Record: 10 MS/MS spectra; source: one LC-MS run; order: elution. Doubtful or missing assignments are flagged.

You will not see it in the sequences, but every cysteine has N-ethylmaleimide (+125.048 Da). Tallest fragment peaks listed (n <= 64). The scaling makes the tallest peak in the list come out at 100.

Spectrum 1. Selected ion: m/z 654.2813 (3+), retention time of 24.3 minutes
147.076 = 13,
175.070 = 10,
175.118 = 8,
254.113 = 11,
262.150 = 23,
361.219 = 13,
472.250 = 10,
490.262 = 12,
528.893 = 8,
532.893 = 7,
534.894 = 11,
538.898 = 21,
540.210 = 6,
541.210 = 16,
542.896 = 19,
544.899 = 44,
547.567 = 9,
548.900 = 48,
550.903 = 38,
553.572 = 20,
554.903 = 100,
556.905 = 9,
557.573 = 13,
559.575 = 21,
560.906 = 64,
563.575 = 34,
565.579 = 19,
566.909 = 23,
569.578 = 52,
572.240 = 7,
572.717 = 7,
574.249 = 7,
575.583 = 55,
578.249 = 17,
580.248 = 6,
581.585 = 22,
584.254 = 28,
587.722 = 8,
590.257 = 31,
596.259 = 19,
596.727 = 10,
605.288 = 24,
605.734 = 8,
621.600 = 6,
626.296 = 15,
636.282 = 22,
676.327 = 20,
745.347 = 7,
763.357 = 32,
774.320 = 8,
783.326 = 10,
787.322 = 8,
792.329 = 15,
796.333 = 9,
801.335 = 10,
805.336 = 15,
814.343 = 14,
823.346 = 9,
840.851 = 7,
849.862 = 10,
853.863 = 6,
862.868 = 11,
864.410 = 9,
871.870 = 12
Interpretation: no reliable match

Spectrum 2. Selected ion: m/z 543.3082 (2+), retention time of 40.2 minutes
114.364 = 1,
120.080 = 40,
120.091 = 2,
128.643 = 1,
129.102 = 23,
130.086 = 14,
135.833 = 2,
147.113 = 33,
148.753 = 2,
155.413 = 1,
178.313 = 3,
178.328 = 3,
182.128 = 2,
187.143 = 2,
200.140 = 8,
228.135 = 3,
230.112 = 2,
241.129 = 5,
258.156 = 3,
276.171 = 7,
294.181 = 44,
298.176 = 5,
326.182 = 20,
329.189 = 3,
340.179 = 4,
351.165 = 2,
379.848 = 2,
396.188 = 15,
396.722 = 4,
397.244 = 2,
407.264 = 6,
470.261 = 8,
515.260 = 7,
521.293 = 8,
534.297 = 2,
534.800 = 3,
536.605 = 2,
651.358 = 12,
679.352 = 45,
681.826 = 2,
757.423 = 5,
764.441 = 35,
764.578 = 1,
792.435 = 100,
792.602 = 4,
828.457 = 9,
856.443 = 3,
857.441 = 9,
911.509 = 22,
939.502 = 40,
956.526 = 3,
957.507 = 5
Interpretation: TRAPN(-nh3)GVLFK [0.70] or other [0.30]
Peak annotations:
y1: 147.113
y2: 294.181
y3: 407.264
y7: 757.423
y8: 828.457
b2: 258.156
b3: 329.189
b7: 679.352
b7 2+: 340.179
b8: 792.435
b8 2+: 396.722
b9: 939.502
y1-H2O: 129.102
y1-NH3: 130.086
y2-H2O: 276.171
b2-NH3: 241.129
a7: 651.358
a8: 764.441
a9: 911.509
precursor-H2O 2+: 534.297
precursor-NH3 2+: 534.800
int. PN(-nh3)GV: 351.165
imm(F): 120.080

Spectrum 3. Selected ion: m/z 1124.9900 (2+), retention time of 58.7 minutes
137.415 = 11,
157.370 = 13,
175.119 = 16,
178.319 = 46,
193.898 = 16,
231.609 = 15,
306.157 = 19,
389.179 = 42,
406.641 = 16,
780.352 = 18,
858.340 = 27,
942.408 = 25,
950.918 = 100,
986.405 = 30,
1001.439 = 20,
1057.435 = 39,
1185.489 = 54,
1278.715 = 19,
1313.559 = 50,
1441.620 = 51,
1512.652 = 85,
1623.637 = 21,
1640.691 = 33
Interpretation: SFNPYQAQQQAQMEEYMR [0.99]
Peak annotations:
y1: 175.119
y2: 306.157
y6: 858.340
y7: 986.405
y8: 1057.435
y9: 1185.489
y10: 1313.559
y11: 1441.620
y12: 1512.652
y13: 1640.691
y15 2+: 950.918
y15-NH3 2+: 942.408
int. PYQ: 389.179

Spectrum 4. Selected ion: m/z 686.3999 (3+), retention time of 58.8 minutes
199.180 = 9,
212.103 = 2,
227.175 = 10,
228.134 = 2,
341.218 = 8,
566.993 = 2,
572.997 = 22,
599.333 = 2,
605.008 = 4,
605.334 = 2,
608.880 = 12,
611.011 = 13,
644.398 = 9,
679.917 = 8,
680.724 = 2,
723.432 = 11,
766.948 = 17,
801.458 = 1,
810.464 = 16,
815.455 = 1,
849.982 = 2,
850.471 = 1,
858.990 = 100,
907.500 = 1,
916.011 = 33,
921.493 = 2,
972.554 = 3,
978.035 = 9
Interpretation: ILNPSSSAAPITRPLPVPAR [0.90]
Peak annotations:
y11 2+: 608.880
y12 2+: 644.398
y13 2+: 679.917
y14 2+: 723.432
y15 2+: 766.948
y16 2+: 810.464
y17 2+: 858.990
y17 3+: 572.997
y18 2+: 916.011
y18 3+: 611.011
y19 2+: 972.554
b2: 227.175
b3: 341.218
y16-H2O 2+: 801.458
y17-H2O 2+: 849.982
y17-NH3 2+: 850.471
y18-NH3 2+: 907.500
a2: 199.180
precursor-NH3 3+: 680.724
int. NP: 212.103
int. LN: 228.134

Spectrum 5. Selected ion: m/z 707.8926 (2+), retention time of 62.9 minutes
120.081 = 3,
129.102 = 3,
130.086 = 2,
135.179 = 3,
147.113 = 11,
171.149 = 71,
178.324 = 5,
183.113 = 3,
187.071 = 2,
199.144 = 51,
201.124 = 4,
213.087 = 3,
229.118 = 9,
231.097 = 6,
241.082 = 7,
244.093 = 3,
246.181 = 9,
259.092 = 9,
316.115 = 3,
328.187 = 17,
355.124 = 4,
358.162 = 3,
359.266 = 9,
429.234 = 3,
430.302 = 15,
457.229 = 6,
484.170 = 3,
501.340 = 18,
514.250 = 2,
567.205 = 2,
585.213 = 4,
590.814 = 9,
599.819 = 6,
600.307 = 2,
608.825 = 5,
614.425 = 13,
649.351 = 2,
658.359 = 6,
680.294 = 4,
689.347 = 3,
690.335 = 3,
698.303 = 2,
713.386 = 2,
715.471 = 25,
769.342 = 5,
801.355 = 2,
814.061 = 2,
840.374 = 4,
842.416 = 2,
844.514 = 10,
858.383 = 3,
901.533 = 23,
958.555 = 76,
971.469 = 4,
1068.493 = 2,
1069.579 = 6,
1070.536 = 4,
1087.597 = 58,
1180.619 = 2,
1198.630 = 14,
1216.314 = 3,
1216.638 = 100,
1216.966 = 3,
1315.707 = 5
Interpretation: VVEQ(deam)GGETLAALVK [0.99]
Peak annotations:
y1: 147.113
y2: 246.181
y3: 359.266
y4: 430.302
y5: 501.340
y6: 614.425
y7: 715.471
y8: 844.514
y9: 901.533
y10: 958.555
y11: 1087.597
y12: 1216.638
y12 2+: 608.825
y13: 1315.707
y13 2+: 658.359
b2: 199.144
b3: 328.187
b4: 457.229
b5: 514.250
b8: 801.355
y1-H2O: 129.102
y1-NH3: 130.086
y11-H2O: 1069.579
y12-H2O: 1198.630
y12-H2O 2+: 599.819
y12-NH3 2+: 600.307
y13-H2O 2+: 649.351
a2: 171.149
a4: 429.234
int. Q(deam)G: 187.071
int. VE-CO: 201.124
int. ET-H2O: 213.087
int. VE: 229.118
int. ET: 231.097
int. EQ(deam)-H2O: 241.082
int. Q(deam)GG: 244.093
int. EQ(deam): 259.092
int. EQ(deam)G: 316.115
int. VEQ(deam): 358.162

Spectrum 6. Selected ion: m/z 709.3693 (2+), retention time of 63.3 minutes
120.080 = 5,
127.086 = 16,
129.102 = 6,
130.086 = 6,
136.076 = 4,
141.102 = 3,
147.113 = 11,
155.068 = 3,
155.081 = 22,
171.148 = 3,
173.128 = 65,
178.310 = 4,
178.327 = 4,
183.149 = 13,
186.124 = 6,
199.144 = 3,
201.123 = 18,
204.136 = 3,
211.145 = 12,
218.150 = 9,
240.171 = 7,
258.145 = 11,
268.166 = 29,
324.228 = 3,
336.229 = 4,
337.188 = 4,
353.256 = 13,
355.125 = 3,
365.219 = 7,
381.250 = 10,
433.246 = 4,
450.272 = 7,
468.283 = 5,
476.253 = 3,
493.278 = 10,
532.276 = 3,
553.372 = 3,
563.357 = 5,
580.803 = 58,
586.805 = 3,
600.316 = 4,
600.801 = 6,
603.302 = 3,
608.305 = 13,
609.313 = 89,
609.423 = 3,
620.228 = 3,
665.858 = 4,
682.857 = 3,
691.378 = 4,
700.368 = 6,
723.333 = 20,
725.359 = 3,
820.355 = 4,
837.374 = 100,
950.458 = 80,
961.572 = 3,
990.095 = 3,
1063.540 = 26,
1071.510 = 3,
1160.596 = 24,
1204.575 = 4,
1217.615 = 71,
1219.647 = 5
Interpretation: SIGPLLNDDQFAK [0.99]
Peak annotations:
y1: 147.113
y2: 218.150
y3: 365.219
y4: 493.278
y5: 608.305
y6: 723.333
y7: 837.374
y8: 950.458
y9: 1063.540
y9 2+: 532.276
y10: 1160.596
y10 2+: 580.803
y11: 1217.615
y11 2+: 609.313
y12 2+: 665.858
b2: 201.123
b3: 258.145
b5: 468.283
y1-H2O: 129.102
y1-NH3: 130.086
y4-NH3: 476.253
y7-NH3: 820.355
y11-NH3 2+: 600.801
b4-H2O: 337.188
b5-H2O: 450.272
b6-H2O: 563.357
a2: 173.128
precursor-H2O 2+: 700.368
int. GP-CO: 127.086
int. GP: 155.081
int. PL-CO: 183.149
int. PL: 211.145
int. IGP: 268.166
int. PLL: 324.228
int. IGPL: 381.250
imm(F): 120.080

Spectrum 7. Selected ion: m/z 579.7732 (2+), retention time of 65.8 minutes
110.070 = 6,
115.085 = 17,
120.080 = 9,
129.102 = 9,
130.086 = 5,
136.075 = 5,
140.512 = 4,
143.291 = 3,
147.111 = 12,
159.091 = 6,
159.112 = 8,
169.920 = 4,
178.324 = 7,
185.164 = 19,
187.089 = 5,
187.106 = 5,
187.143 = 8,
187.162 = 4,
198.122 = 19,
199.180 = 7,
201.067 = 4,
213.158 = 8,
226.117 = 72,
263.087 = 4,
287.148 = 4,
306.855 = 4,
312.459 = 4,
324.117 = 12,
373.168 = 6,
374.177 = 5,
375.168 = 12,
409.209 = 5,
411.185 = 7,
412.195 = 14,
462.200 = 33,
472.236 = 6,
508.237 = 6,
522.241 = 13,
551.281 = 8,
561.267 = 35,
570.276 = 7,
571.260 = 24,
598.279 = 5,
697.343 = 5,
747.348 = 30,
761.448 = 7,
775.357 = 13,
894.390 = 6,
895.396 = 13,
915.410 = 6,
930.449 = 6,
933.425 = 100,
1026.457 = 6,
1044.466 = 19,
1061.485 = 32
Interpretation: PQWWVSCK [0.99]
Peak annotations:
y1: 147.111
y2: 375.168
y3: 462.200
y4: 561.267
y5: 747.348
y5 2+: 374.177
y6: 933.425
y7: 1061.485
b2: 226.117
b3: 412.195
b4: 598.279
b5: 697.343
y1-H2O: 129.102
y1-NH3: 130.086
y6-H2O: 915.410
y7-NH3: 1044.466
y7-H2O 2+: 522.241
a2: 198.122
a4: 570.276
precursor-NH3 2+: 571.260
int. VS-CO: 159.112
int. VS: 187.106
int. WW: 373.168
int. WWV: 472.236
imm(W): 159.091

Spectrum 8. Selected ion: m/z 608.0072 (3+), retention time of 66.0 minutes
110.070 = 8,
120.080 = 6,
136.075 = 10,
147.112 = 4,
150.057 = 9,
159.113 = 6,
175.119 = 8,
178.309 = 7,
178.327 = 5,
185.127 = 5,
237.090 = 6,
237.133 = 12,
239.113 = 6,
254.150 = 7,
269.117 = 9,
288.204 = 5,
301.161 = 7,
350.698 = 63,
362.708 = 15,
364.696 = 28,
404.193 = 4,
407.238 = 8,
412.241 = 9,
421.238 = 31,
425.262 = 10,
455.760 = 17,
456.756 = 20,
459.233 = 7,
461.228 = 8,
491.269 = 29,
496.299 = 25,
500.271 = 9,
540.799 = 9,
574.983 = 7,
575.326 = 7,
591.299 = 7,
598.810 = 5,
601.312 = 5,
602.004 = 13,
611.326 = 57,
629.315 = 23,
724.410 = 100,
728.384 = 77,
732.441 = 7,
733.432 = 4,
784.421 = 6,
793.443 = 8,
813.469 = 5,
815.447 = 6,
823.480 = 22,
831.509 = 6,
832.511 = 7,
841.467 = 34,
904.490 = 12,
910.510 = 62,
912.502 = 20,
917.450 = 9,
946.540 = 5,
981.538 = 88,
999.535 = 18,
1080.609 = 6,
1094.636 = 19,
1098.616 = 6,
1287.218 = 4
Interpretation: VHAH(ox)PAVLASVLDAHLR [0.70] or other [0.30]
Peak annotations:
y1: 175.119
y2: 288.204
y3: 425.262
y4: 496.299
y5: 611.326
y6: 724.410
y6 2+: 362.708
y7: 823.480
y7 2+: 412.241
y8: 910.510
y8 2+: 455.760
y10: 1094.636
y15 2+: 793.443
y16 3+: 574.983
b2: 237.133
b4: 461.228
b6: 629.315
b7: 728.384
b7 2+: 364.696
b8: 841.467
b8 2+: 421.238
b9: 912.502
b9 2+: 456.756
b10: 999.535
b10 2+: 500.271
b11-H2O 2+: 540.799
b16-H2O 2+: 815.447
a8: 813.469
precursor-H2O 3+: 602.004
int. LA: 185.127
imm(H): 110.070

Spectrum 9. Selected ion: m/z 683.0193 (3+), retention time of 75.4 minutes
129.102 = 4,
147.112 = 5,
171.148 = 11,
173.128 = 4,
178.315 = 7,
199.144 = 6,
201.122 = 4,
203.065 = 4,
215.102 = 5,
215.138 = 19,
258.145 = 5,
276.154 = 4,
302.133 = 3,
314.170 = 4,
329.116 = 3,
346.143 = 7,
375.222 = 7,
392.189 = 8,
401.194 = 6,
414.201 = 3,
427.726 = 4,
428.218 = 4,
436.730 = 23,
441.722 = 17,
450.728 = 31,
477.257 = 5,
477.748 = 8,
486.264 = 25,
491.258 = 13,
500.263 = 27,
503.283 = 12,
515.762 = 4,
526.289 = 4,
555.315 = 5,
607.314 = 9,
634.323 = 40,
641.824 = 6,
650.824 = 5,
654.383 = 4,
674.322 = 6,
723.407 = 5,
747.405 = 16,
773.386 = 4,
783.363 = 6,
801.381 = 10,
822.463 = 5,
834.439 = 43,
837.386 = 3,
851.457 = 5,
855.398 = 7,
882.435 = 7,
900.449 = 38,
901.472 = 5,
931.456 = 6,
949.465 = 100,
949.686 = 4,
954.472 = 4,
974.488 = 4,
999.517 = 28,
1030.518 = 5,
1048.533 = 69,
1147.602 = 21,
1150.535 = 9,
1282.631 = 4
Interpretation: VCKP(ox)ETVVVDSLMQVEK via the M+2 peak [0.99]
Peak annotations:
y1: 147.112
y2: 276.154
y3: 375.222
y4: 503.283
y5: 634.323
y6: 747.405
y7: 834.439
y8: 949.465
y9: 1048.533
y10: 1147.602
y1-H2O: 129.102
y2-H2O: 258.145
y8-H2O: 931.456
y9-H2O: 1030.518
y9-H2O 2+: 515.762
int. VV-CO: 171.148
int. TV-CO: 173.128
int. VV: 199.144
int. TV: 201.122
int. DS: 203.065
int. VD: 215.102
int. VDS: 302.133
int. VVD: 314.170

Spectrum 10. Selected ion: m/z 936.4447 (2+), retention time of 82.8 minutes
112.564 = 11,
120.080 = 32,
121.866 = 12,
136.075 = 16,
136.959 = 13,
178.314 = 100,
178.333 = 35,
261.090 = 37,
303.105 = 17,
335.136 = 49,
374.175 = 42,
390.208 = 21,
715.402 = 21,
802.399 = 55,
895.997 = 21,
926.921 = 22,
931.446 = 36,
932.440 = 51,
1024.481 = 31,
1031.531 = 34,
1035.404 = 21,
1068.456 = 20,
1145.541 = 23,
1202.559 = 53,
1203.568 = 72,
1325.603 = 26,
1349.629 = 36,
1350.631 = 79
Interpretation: EMLFFGDVEPDSISQR via the M+2 peak [0.99]
Peak annotations:
y3: 390.208
y7: 802.399
y8: 931.446
y10: 1145.541
y11: 1202.559
y12: 1349.629
b2: 261.090
b3: 374.175
b9: 1068.456
precursor-NH3 2+: 926.921
imm(F): 120.080
y11 13C: 1203.568
y12 13C: 1350.631

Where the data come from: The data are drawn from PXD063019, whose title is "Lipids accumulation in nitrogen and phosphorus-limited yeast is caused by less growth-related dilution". Organisms in this study: Yarrowia lipolytica and Rhodotorula toruloides. Experimental condition: strain: IFO0880; material: cells; method: label-free data-dependent acquisition, Orbitrap Fusion Lumos. enzyme=trypsin. Fragmentation technique: HCD.